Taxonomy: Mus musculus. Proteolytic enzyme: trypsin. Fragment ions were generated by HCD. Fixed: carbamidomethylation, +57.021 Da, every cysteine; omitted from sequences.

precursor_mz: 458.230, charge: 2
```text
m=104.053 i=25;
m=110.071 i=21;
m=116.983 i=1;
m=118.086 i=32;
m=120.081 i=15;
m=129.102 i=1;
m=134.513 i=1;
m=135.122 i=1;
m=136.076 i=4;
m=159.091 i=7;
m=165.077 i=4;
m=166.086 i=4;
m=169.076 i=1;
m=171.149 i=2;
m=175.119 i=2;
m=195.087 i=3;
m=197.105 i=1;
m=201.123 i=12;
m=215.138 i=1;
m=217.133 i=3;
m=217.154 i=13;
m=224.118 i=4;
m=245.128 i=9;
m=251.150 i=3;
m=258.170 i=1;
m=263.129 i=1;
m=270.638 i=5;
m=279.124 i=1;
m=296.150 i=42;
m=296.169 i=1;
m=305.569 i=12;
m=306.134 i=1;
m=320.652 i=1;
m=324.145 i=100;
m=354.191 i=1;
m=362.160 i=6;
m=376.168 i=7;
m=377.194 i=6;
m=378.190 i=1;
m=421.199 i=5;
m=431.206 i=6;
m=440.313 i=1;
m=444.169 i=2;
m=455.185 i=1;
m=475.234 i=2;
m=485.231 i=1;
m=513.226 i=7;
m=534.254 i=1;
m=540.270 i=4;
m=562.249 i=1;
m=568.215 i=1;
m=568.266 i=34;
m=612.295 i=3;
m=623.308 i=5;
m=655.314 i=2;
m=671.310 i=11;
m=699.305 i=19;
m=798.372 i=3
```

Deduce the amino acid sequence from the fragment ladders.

Precursor neutral mass is 914.445 Da (m/z 458.230, charge state 2+).

b series from the N-terminal end, starting value H+ (1.007):
b2 324.145: +323.138 = possibly H + W
b3 421.199: +97.054 = P
b4 568.266: +147.067 = F
b5 699.305: +131.039 = M
b6 798.372: +99.067 = V
Going from the last b ion to the whole peptide (MH+ minus water): 99.07 = V

These singly charged ions give only part of the sequence: {323.138}PFMVV.

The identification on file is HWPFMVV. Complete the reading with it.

323.138: HW, 323.138 by calculation
The peptide's calculated mass is 914.447 Da.

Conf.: probable, 90%
Matched peaks:
- y1, 118.086
- y2, 217.154
- b2, 324.145
- b3, 421.199
- b4, 568.266
- b5, 699.305
- b6, 798.372
- b2-18, 306.134
- a2, 296.150
- a4, 540.270
- a5, 671.310
- int PF-28, 217.133
- int PF, 245.128
- int PFM, 376.168
- int WPF, 431.206
- int PFMV, 475.234
- int WPFM, 562.249
- Imm-M, 104.053
- Imm-H, 110.071
- Imm-F, 120.081
- Imm-W, 159.091